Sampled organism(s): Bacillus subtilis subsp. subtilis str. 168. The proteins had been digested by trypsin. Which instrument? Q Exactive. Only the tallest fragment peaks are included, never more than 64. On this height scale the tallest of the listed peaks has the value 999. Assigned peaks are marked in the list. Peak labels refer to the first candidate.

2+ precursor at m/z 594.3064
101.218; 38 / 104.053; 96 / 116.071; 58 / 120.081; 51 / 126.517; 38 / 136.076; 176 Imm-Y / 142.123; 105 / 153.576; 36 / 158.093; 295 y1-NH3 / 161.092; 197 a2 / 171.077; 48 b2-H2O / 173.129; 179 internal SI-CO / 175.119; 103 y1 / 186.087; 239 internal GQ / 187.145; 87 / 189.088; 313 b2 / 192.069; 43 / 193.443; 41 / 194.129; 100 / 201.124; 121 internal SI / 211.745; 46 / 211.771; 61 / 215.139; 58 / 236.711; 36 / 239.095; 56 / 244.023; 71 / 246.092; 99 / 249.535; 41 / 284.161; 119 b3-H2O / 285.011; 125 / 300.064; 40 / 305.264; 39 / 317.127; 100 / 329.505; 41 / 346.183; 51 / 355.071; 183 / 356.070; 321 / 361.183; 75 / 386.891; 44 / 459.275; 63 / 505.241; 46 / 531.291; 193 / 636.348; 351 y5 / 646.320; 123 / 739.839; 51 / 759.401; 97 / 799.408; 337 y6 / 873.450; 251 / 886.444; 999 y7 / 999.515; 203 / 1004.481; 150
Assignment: TSISYGQLYR 99%
Mods: none
Chemical formula: C53H82N14O17
Theoretical neutral mass: 1186.5982 Da
Share of listed intensity explained: 51%
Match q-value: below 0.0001
Residues the ladder does not order: T1-S2, G6-Y9